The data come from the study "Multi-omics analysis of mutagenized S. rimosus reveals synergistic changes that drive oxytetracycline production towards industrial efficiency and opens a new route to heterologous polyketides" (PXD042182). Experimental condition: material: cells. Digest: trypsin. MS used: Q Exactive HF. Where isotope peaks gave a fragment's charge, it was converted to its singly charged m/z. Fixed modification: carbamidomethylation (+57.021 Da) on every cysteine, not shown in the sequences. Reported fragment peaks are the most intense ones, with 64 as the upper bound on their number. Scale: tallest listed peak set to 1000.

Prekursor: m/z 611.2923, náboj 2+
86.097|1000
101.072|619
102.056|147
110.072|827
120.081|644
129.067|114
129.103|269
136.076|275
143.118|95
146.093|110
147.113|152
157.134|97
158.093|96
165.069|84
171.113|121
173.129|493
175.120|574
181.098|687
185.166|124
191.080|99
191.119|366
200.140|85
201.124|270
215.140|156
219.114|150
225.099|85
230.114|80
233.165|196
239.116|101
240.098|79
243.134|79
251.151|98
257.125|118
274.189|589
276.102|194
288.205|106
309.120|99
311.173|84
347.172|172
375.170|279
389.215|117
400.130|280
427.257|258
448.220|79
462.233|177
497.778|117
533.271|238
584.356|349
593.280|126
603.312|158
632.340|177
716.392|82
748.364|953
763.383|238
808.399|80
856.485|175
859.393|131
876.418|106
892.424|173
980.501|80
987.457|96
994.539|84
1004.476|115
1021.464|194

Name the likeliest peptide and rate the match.
SLEEMVAGTER
Certainty: 0.99

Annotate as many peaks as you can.
86.097	immonium L/I
102.056	immonium E
158.093	y1-NH3+
173.129	a2+
175.120	y1+
201.124	b2+
230.114	int AGT
462.233	y4+
533.271	y5+
632.340	y6+
763.383	y7+
892.424	y8+
1021.464	y9+

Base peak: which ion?
For m/z 86.097, the assignment is immonium L/I: the immonium ion of leucine or isoleucine.

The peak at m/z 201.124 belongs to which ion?
m/z 201.124 is due to b2+, that is, the first 2 residues (SL), charge 1+.